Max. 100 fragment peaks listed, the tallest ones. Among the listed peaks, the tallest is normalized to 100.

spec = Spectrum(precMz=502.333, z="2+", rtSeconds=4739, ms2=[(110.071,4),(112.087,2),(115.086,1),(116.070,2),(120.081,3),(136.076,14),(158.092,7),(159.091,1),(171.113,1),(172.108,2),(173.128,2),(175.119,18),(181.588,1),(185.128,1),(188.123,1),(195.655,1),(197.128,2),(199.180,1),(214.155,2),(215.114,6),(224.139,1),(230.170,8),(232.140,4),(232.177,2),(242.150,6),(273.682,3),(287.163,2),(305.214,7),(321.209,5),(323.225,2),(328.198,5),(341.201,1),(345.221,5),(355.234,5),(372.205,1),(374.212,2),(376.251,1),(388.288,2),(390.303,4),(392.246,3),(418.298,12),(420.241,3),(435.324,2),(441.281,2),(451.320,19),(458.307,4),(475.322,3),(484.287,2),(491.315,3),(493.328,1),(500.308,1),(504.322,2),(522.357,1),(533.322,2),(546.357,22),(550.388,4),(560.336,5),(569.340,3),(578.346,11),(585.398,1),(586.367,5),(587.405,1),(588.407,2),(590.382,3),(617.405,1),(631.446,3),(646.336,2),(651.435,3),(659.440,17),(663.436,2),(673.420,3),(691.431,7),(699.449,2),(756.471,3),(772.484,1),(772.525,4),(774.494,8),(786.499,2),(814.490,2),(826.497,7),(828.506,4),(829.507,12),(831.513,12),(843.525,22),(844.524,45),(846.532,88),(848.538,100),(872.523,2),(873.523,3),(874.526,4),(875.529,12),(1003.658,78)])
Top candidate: (tmtpro)-LAGLIGR, probability 45%; or (tmtpro)-LAGLLGR, probability 45%
Peak labels (first sequence): {"imm. R-NH3": 112.087, "y1-NH3": 158.092, "y1": 175.119, "y2-NH3": 215.114, "y2": 232.140, "whole tag": 305.214, "y3-NH3": 328.198, "y3": 345.221, "a1": 390.303, "b1": 418.298, "y4-NH3": 441.281, "y4": 458.307, "precursor-H2O++": 493.328, "b3": 546.357, "y6-NH3": 569.340, "y6": 586.367, "a4": 631.446, "b4": 659.440, "b5": 772.525, "precursor": 1003.658}

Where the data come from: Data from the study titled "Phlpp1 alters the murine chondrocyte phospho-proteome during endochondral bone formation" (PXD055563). The analysed material came from Mus musculus. Enzymatic digestion was performed using trypsin. MS instrument: Orbitrap Fusion Lumos.